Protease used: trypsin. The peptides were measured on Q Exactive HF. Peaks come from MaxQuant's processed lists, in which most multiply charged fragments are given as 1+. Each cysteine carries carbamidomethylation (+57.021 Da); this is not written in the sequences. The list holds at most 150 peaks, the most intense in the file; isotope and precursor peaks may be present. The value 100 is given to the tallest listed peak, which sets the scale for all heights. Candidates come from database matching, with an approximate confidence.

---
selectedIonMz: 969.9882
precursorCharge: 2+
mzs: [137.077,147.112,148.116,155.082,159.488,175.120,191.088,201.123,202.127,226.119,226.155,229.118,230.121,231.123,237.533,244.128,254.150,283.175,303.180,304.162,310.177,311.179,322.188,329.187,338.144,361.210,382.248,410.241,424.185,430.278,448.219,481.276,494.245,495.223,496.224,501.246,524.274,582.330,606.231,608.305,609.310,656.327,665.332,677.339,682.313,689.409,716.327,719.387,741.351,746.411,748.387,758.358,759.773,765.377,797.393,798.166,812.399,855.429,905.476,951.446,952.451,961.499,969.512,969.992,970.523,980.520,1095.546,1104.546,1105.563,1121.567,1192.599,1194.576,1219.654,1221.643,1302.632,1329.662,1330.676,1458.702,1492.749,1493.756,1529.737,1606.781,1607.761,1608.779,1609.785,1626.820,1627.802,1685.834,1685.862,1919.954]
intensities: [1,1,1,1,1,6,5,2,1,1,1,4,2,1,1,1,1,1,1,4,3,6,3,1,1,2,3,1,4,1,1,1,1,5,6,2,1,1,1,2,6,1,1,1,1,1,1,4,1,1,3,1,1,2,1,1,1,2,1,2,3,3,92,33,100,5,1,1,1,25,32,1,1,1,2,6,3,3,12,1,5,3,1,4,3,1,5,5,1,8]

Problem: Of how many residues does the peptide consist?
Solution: Its length is 20 residues.

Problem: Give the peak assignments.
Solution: b2 (155.082) | y1 (175.120) | a3 (226.155) | b3 (254.150) | internal AEH (338.144) | a5 (382.248) | b5 (410.241) | y4 (430.278) | b6 (481.276) | y13-H2O++ (656.327) | y13++ (665.332) | y8 (746.411) | y15++ (765.377) | precursor++ (969.992) | y10 (980.520) | y11 (1095.546) | y12 (1192.599) | y13 (1329.662) | y13 isotope (1330.676) | y14 (1458.702) | y15 (1529.737) | y17 (1685.834)

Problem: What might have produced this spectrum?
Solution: GPVGVAEHPDYAGGTTAIAR
Match confidence: 99%

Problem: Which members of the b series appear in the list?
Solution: b2, b3, b5 and b6.

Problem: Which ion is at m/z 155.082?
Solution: m/z 155.082 is b2: the first 2 residues (GP), charge 1+.

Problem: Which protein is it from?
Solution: Phosphoglycerate kinase (pgk, A0ABY3ZB14), residues 327 to 346.